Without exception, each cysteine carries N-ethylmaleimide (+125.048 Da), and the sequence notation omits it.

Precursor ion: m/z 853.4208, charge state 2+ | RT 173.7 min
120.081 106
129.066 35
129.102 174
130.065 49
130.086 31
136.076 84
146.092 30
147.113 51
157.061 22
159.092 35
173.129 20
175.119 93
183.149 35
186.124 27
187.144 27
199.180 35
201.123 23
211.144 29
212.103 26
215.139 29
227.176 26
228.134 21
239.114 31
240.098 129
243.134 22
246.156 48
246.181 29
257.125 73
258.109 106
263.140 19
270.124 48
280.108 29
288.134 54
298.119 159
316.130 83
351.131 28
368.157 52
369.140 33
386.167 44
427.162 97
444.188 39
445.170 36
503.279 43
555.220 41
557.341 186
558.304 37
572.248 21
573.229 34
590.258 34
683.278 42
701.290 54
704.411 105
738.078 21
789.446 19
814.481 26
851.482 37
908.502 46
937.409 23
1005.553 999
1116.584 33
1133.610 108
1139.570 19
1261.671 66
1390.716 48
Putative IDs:
- EWEQQPGFFPTIAR (prob. 99%)
Modified residues: none | Theoretical neutral mass: 1704.8260 Da | Mass error: +0.6 ppm | Bond coverage: 10 of 13 | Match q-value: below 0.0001 | Source protein: Importin beta11 (Impbeta11, Q7K0Q2) | Residues: 48-61 | Protein's organism: Drosophila melanogaster
Matched peaks: 1005.553 -> y9, 557.341 -> y5, 298.119 -> b2-H2O, 240.098 -> int EQ-H2O, 1133.610 -> y10, 258.109 -> int EQ, 120.081 -> immonium F, 704.411 -> y6, 427.162 -> b3-H2O, 175.119 -> y1, 316.130 -> b2, 257.125 -> int QQ, 1261.671 -> y11, 701.290 -> b5, 288.134 -> a2, 368.157 -> int EQQ-H2O, 246.156 -> y2, 1390.716 -> y12, 908.502 -> y8, 386.167 -> int EQQ, 503.279 -> y9^2, 683.278 -> b5-H2O, 555.220 -> b4-H2O, 444.188 -> int WEQ, 558.304 -> y10-H2O^2, 851.482 -> y7, 445.170 -> b3, 159.092 -> immonium W, 573.229 -> b4, 1116.584 -> y10-NH3, 215.139 -> int TI, 187.144 -> int TI-CO, 572.248 -> int WEQQ

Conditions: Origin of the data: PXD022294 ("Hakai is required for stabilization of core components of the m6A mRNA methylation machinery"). In terms of species, the sample is from Drosophila melanogaster. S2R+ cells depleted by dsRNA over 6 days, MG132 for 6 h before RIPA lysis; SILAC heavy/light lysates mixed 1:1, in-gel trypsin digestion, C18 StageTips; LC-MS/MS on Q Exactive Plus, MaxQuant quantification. Recorded for this sample: strain: S2R+; material: cells; genotype: control knockdown (lacZ dsRNA). The proteins underwent trypsin digestion. Fragmentation was carried out by HCD, with Q Exactive Plus as the instrument.